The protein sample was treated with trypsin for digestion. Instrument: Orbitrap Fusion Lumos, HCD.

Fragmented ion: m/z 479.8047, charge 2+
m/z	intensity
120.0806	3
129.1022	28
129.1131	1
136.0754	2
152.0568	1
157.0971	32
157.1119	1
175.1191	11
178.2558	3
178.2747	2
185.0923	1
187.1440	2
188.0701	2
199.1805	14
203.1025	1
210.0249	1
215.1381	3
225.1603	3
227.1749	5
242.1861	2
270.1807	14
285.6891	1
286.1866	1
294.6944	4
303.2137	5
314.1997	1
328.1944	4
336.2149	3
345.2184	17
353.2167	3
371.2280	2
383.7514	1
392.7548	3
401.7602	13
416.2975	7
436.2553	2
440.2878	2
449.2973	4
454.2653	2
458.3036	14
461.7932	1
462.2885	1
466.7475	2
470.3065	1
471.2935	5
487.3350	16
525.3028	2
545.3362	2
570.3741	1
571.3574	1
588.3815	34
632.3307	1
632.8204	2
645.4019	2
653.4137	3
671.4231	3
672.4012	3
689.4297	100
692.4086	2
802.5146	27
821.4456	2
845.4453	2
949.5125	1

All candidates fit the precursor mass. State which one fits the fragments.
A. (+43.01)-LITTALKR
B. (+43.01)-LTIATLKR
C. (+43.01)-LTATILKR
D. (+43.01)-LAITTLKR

A
Counting the matched b and y ions gives 13 for A, 10 for B, 7 for C and 7 for D.

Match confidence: good
Peaks accounted for:
y1 175.1191
y2 303.2137
y3 416.2975
y4 487.3350
y5 588.3815
y5 2+ 294.6944
y6 689.4297
y6 2+ 345.2184
y7 802.5146
y7 2+ 401.7602
b1 157.0971
b2 270.1807
b3 371.2280
y2-NH3 286.1866
y4-NH3 470.3065
y5-H2O 570.3741
y5-NH3 571.3574
y5-H2O 2+ 285.6891
y6-H2O 671.4231
y6-NH3 672.4012
y6-H2O 2+ 336.2149
b3-H2O 353.2167
b4-H2O 454.2653
b5-H2O 525.3028
a1 129.1022
a2 242.1861
precursor-NH3 2+ 471.2935
internal TT-H2O 185.0923
internal IT-CO 187.1440
internal TT 203.1025
internal IT 215.1381
immonium R 129.1131